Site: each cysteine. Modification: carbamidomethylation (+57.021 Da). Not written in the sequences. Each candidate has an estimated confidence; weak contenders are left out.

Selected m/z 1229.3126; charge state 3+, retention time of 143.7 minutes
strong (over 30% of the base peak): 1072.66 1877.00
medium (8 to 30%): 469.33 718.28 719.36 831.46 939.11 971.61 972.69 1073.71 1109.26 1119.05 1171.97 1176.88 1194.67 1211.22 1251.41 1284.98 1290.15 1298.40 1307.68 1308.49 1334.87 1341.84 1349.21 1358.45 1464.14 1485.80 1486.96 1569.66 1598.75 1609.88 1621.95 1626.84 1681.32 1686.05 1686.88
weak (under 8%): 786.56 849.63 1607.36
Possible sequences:
  IVLPEGEDERVLTAATQLQ(+0.98)ATDYVTPIVLGDETK | very low, 25%
  IVLPEGEDERVLTAATQ(+0.98)LQATDYVTPIVLGDETK | very low, 20%
  IVLPEGEDERVLTAATQLQATDYVTPIVLGDETK via the M+1 peak | very low, 5%
  something unlisted | low, 50%
Observed mass: 3684.916 Da
Fragment ions for the first candidate:
1072.66 → y10
971.61 → y9
1358.45 → b25^2
1073.71 → y10 isotope
1176.88 → b22^2
1349.21 → b25-H2O^2
1307.68 → b24^2
1681.32 → y31^2
972.69 → y9 isotope
1621.95 → y15
1569.66 → b29^2
1334.87 → y12
1109.26 → y21-H2O^2
1119.05 → b21^2
1171.97 → y11

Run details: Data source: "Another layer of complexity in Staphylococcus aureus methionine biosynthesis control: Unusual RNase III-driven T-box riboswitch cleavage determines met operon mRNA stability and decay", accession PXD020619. Sample origin: Staphylococcus aureus subsp. aureus str. Newman. Recorded for this sample: strain: Newman; material: cells; medium: chemically defined medium without methionine; treatment: methionine addition after methionine deprivation; dose: 10 mM methionine; time: 240 min after methionine addition; method: Orbitrap Elite, label-free. The enzyme used for digestion was trypsin. Precursors were fragmented using CID. MS2 resolution: low (0.5 m/z tolerance).